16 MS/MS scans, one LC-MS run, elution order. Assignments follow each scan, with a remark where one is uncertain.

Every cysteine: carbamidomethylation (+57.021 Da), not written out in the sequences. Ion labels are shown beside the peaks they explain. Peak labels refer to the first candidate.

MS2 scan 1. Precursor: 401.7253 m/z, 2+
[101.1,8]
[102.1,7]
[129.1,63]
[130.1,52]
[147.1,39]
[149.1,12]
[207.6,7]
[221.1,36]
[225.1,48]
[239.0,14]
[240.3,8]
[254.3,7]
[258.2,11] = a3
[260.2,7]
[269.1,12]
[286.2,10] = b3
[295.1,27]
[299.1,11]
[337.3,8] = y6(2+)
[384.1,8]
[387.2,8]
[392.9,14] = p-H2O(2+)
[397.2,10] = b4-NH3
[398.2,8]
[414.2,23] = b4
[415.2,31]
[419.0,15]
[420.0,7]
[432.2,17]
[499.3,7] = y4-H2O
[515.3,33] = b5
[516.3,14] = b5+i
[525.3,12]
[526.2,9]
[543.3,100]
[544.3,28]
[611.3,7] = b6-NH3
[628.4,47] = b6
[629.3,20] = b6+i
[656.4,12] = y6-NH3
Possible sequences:
* EVGQTLR	tentative
* EASVQLR	doubtful
The evidence is split between these peptides.

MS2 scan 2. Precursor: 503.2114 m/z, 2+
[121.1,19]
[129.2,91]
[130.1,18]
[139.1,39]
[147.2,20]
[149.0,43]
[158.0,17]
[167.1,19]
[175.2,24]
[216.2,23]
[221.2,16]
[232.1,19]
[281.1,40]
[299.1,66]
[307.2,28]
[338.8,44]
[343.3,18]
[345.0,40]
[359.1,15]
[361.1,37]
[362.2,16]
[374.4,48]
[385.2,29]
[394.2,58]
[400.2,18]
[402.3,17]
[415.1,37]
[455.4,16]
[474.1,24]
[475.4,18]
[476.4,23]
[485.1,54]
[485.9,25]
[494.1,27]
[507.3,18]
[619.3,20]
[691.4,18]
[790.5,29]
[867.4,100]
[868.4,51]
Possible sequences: unknown

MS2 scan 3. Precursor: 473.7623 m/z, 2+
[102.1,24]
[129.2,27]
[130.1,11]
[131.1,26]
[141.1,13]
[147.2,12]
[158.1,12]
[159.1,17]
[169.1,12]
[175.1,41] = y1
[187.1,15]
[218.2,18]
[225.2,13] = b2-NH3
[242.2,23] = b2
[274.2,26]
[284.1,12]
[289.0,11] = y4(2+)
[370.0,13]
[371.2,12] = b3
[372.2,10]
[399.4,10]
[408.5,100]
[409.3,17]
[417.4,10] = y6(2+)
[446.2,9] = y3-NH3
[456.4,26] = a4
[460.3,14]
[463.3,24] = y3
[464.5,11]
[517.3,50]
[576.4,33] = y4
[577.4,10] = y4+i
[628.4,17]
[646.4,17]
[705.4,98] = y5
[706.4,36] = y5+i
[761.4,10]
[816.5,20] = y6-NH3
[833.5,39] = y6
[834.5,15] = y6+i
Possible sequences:
* IQEICKR	fairly confident
Formula: C39H71N13O12S; Monoisotopic mass: 945.5066 Da; Precursor mass error: +3.7 ppm; Taxon: Trypanosoma brucei

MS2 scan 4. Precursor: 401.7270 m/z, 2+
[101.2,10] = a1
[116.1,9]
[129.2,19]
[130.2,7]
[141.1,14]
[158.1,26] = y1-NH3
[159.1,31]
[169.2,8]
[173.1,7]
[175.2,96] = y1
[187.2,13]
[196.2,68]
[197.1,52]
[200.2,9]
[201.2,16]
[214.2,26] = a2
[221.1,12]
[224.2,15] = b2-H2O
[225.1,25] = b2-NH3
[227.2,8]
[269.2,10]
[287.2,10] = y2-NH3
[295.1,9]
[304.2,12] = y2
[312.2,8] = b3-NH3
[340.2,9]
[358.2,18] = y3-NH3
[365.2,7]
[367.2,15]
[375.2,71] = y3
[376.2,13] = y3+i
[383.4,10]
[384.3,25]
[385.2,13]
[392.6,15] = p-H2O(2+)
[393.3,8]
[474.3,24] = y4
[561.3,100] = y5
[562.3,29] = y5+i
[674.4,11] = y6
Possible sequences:
* QLSVAER	confident
Formula: C33H59N11O12; Monoisotopic mass: 801.4345 Da; Precursor mass error: +6.2 ppm; Taxon: Trypanosoma brucei

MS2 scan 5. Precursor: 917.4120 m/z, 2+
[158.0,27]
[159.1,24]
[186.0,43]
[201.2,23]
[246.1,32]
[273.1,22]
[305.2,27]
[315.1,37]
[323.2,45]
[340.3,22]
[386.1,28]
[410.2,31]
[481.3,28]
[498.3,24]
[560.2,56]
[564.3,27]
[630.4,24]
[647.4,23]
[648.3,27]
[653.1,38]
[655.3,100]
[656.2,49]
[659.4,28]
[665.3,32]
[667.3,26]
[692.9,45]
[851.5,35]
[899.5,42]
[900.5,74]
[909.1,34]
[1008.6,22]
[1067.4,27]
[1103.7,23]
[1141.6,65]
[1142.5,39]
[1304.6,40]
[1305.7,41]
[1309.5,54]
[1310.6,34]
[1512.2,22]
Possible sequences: unknown

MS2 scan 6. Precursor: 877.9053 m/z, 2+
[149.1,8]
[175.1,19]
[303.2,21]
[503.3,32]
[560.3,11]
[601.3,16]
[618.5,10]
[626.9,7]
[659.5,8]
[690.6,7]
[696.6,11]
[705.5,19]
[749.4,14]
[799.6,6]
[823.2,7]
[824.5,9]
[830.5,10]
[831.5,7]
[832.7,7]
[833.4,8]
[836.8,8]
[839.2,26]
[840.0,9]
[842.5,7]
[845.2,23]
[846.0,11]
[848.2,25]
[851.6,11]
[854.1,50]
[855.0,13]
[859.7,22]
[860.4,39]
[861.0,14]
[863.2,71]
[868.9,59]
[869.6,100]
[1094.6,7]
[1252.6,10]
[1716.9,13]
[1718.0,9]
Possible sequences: unassigned

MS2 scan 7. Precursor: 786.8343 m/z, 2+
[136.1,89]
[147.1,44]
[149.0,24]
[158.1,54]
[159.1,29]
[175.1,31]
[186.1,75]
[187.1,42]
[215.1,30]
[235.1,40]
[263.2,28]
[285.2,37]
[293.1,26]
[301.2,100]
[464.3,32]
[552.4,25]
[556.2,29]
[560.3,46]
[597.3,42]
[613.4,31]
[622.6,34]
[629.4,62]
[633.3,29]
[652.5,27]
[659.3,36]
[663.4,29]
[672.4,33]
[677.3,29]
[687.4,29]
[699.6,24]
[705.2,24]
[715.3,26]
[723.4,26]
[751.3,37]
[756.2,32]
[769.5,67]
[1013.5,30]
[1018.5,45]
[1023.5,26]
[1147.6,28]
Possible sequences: not identified

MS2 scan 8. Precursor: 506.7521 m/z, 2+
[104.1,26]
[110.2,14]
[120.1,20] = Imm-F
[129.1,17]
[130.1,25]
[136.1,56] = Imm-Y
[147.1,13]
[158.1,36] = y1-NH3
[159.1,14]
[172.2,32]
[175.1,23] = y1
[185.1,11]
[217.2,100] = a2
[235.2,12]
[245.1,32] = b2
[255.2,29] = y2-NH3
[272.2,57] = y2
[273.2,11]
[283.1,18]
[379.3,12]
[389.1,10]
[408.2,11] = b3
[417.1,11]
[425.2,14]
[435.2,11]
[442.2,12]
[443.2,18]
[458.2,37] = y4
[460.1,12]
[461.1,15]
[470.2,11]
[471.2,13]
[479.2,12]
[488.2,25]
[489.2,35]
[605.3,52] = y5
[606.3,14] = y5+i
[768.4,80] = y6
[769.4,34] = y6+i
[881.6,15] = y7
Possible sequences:
* MLYFGEPR	fairly confident
Formula: C47H69N11O12S; Monoisotopic mass: 1011.4848 Da; Precursor mass error: +4.8 ppm; Taxon: Trypanosoma brucei

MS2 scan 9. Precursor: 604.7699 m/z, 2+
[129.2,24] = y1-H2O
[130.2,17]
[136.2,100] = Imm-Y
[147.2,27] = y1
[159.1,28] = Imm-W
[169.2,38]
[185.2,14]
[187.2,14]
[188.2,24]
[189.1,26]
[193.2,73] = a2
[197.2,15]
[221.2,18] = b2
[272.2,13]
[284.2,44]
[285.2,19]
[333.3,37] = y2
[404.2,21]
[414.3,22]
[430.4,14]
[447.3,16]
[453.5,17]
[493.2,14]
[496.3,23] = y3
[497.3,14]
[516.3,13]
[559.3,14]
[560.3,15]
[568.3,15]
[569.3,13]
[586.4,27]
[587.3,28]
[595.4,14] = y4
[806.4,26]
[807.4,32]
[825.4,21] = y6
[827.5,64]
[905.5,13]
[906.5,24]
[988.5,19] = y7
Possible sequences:
* GYYDDVYWK	fairly confident
Formula: C59H73N11O17; Monoisotopic mass: 1207.5186 Da; Precursor mass error: +5.5 ppm; Taxon: Trypanosoma brucei

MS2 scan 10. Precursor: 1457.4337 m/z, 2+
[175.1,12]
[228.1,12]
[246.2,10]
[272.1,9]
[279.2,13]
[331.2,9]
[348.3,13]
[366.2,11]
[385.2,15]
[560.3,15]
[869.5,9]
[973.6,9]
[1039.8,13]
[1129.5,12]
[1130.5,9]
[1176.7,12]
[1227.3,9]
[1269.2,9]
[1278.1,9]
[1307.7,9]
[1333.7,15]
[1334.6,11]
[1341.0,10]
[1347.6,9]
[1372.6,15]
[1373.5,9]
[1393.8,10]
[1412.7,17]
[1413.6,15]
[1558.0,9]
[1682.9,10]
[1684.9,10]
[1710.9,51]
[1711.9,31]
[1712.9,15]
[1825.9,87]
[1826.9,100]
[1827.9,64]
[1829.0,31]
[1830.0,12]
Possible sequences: no confident match

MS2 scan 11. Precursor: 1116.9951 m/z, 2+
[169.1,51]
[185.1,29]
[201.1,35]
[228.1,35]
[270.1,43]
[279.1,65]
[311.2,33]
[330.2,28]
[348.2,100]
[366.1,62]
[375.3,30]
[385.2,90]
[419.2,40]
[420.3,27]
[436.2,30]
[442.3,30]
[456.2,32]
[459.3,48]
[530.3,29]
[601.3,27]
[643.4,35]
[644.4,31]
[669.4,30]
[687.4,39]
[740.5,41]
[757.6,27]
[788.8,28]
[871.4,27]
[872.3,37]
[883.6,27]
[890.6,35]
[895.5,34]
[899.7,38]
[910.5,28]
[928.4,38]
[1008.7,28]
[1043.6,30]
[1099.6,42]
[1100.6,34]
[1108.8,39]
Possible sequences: unknown

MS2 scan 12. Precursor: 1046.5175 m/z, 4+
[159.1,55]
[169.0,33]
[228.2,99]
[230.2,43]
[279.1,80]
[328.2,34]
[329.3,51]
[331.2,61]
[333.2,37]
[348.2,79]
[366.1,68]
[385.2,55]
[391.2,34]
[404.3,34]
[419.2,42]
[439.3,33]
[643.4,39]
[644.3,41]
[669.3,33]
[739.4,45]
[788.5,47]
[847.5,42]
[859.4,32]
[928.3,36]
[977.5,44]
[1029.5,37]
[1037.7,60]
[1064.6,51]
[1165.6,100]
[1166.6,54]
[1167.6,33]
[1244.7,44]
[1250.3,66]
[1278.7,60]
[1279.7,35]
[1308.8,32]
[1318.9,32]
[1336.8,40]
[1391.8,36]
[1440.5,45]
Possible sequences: unknown

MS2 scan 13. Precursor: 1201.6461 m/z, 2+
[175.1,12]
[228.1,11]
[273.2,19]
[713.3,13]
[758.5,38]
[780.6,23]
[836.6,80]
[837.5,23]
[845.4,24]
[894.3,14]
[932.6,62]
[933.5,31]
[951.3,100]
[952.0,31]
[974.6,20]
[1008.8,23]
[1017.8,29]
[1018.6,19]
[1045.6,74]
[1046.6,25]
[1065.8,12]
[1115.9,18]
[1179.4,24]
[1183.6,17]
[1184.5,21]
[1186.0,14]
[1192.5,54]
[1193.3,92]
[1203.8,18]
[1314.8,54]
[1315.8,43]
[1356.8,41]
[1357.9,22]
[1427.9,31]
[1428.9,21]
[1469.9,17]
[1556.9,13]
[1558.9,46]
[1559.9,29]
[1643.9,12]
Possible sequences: not identified

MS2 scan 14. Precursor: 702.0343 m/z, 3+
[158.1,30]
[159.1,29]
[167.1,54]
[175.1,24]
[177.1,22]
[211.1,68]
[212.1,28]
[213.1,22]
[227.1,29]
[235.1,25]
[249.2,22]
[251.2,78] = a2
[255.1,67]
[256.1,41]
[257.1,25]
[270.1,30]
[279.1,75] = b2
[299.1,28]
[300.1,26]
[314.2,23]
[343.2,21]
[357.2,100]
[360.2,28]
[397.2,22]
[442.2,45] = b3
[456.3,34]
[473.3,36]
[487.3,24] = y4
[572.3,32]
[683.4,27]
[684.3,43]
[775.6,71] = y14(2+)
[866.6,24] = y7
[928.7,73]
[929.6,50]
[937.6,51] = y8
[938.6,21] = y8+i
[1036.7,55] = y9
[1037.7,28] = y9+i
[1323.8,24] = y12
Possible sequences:
* MFYIPESTVVATYDAIRK	fairly confident
Formula: C97H150N22O28S; Monoisotopic mass: 2103.0711 Da; Precursor mass error: +4.8 ppm; Taxon: Trypanosoma brucei

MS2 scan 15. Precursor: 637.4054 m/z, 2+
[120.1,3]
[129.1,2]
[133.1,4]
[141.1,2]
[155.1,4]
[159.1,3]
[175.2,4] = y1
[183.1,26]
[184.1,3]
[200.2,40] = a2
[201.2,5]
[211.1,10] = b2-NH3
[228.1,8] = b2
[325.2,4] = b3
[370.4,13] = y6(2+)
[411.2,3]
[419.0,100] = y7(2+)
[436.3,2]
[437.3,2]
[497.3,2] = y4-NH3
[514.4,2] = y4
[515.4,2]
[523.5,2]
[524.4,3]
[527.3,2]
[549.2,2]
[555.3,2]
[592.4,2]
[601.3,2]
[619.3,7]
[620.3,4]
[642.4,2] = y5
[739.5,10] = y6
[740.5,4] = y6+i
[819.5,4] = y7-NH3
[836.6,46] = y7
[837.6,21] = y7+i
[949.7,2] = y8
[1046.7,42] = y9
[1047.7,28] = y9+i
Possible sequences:
* NIPIPPQLLLR	confident
Formula: C60H104N16O14; Monoisotopic mass: 1272.7918 Da; Precursor mass error: +3.5 ppm; Taxon: Trypanosoma brucei

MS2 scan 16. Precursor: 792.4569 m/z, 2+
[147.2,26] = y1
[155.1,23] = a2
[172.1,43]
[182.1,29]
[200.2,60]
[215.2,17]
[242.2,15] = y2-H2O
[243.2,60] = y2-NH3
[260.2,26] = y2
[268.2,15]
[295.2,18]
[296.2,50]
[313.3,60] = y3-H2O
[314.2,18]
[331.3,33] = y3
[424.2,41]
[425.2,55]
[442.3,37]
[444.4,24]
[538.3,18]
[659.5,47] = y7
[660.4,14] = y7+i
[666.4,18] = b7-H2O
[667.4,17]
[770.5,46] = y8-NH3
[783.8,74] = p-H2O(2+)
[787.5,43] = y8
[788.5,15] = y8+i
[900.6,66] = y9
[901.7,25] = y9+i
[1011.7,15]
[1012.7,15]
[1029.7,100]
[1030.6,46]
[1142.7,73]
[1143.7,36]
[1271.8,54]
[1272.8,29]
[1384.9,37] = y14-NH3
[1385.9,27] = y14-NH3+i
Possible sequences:
* (-17.03)-QATESALLKTVGAALK	fairly confident
Formula: C70H122N18O23; Monoisotopic mass: 1582.8930 Da; Precursor mass error: +3.9 ppm; Taxon: Trypanosoma brucei

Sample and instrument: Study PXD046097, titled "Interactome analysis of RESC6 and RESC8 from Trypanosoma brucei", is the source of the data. The sample was sourced from Trypanosoma brucei. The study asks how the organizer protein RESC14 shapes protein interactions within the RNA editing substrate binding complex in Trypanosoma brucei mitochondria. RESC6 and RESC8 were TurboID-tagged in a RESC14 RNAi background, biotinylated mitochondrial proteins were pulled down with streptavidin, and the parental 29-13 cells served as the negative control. Biotin labelling (100 µM, 20 min), mitochondrial isolation, streptavidin bead pulldown, SDS-aided on-bead precipitation and trypsin digestion; nano-LC on a 65 cm CSH C18 column, Orbitrap Fusion Lumos, DDA with HCD and ion trap MS2. Protease used: trypsin. MS/MS on Orbitrap Fusion Lumos, fragmentation by HCD. Low-resolution MS/MS; allow 0.5 m/z on fragment masses.